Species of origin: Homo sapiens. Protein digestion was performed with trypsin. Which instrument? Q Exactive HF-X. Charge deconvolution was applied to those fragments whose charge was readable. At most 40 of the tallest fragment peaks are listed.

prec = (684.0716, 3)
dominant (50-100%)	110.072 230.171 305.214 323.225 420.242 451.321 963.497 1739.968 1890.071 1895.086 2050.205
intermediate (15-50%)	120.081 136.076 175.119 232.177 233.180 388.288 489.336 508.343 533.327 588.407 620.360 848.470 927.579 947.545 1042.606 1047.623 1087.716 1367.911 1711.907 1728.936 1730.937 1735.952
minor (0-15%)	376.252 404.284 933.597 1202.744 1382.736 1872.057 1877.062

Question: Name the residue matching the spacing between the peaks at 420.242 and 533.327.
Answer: Difference 113.085, in line with leucine or isoleucine (L/I) (residue mass 113.084).

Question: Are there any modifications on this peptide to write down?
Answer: Affirmative: a TMTpro tag on the N-terminus, a TMTpro tag on K8 and a TMTpro tag on K10.

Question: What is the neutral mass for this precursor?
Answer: By the relation M = (m/z − 1.00728) × 3, M is 2049.193 Da.

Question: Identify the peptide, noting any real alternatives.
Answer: {"[TMTpro]-DLSLDDFK[TMTpro]GK[TMTpro]": "near certain, 99%"}

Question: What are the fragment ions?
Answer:
- immonium F, 120.081
- intact tag, 305.214
- b1, 420.242
- y1, 451.321
- y2, 508.343
- b2, 533.327
- b3, 620.360
- b5, 848.470
- b6, 963.497
- y4, 1087.716
- y5, 1202.744
- parent, 2050.205

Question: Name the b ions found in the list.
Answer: b1, b2, b3, b5 and b6.

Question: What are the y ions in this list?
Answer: y1, y2, y4 and y5.

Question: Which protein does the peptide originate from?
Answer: Thioredoxin-dependent peroxide reductase, mitochondrial (PRDX3, P30048), residues 84 to 93.

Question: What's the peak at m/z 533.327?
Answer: The ion observed at m/z 533.327 is b2. It represents the first 2 residues (DL), charge 1+.